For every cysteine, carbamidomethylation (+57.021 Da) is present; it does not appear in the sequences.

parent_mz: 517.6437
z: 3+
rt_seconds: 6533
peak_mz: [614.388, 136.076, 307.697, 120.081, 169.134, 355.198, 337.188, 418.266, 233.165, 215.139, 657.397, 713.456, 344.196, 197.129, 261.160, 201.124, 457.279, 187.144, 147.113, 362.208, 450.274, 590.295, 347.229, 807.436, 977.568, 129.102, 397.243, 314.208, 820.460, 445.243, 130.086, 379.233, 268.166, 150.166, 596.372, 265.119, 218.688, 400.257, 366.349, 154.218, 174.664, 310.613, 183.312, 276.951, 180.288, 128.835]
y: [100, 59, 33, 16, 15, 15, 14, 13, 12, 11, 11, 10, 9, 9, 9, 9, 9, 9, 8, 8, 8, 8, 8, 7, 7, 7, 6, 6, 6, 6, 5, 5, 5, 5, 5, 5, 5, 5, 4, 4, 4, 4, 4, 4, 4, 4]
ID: LFTLVTYVPVASIK, probability 99%
PTMs: none
Elemental formula: C76H123N15O19
Intensity explained: 82%
Protein: Large ribosomal subunit protein eL31 (LOC113508400, A0A7E5X1Y5)
Protein positions: 99-112
Taxon: Trichoplusia ni
Neutral mass: 1549.909 Da
Order not shown by the fragments: L1-F2, L4-V5, T6-Y7, P9-V10, S12-I13
Identified fragments:
m/z 147.11: y1
m/z 347.23: y3
m/z 418.27: y4
m/z 614.39: y6
m/z 307.70: y6 2+
m/z 713.46: y7
m/z 977.57: y9
m/z 397.24: y11 3+
m/z 261.16: b2
m/z 362.21: b3
m/z 129.10: y1-H2O
m/z 130.09: y1-NH3
m/z 400.26: y4-H2O
m/z 201.12: y4-NH3 2+
m/z 596.37: y6-H2O
m/z 344.20: b3-H2O
m/z 457.28: b4-H2O
m/z 657.40: b6-H2O
m/z 820.46: b7-H2O
m/z 233.17: a2
m/z 169.13: int. VP-CO
m/z 187.14: int. TL-CO
m/z 197.13: int. VP
m/z 215.14: int. TL
m/z 265.12: int. TY
m/z 268.17: int. PVA
m/z 314.21: int. TLV
m/z 355.20: int. PVAS
m/z 120.08: imm. F
m/z 136.08: imm. Y

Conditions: This one is from Trichoplusia ni. Recorded for this sample: strain: High Five cells; material: purified recombinant human UBR4/KCMF1/CALM1 complex with copurified insect proteins; extract: HisTrap affinity and size-exclusion purification. Cleavage enzyme: trypsin. The fragmentation method was HCD, and the measurements were made on Orbitrap Exploris 480.